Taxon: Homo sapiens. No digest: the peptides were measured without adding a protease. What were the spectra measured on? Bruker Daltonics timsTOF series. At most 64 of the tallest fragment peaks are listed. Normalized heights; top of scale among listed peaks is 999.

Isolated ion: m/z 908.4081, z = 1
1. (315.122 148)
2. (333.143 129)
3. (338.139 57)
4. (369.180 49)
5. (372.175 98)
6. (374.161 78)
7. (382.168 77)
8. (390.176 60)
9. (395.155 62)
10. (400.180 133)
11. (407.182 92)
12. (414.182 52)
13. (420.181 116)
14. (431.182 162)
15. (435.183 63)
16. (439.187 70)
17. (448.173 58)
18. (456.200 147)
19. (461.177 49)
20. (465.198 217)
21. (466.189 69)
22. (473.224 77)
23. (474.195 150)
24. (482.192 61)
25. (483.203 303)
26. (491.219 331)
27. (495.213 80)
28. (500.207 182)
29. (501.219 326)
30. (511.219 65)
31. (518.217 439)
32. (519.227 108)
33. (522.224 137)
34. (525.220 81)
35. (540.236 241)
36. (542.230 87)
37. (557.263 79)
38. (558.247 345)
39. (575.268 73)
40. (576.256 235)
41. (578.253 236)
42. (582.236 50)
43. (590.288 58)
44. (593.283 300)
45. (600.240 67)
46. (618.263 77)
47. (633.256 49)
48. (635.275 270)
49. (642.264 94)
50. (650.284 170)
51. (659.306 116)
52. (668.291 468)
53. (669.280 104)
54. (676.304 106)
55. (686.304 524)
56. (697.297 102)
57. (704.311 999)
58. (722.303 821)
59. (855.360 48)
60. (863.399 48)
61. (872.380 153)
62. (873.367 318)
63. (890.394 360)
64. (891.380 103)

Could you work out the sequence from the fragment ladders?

Charge 1+ and m/z 908.4081 put the neutral mass of the precursor at 907.401 Da.

Here is the y series, read from the C-terminus and starting from water plus a proton (19.018):
y2 333.143: +314.125 = a gap that fits Q + W (order open)
y3 390.176: +57.033 = G
y4 491.219: +101.043 = T
y5 578.253: +87.034 = S
y6 635.275: +57.022 = G
y7 722.303: +87.028 = S
From the final y ion to the whole peptide (MH+): 186.11 = a gap that fits S + V (order open)

b-ion ladder, read starting at the N-terminus, from a single proton (1.007):
b 519.227: +518.220 = a gap of unknown composition
b 576.256: +57.029 = G
b 704.311: +128.055 = Q
What is left from the last b ion to MH+ less water: 186.09 = W

Together the steps give <186.11>SGSTGQW, with each open stretch written as its mass.

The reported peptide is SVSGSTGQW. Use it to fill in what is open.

SV accounts for the 186.11 gap (calc. 186.100).
Peptide mass: 907.404 Da (calculated).

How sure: 0.99
What each peak is: {"333.143": "y2", "374.161": "internal-STGQ", "390.176": "y3", "400.180": "b5-H2O", "474.195": "y4-NH3", "491.219": "y4", "501.219": "b6-H2O", "519.227": "b6", "558.247": "b7-H2O", "576.256": "b7", "578.253": "y5", "635.275": "y6", "686.304": "b8-H2O", "704.311": "b8", "722.303": "y7", "890.394": "parent-H2O", "891.380": "parent-NH3"}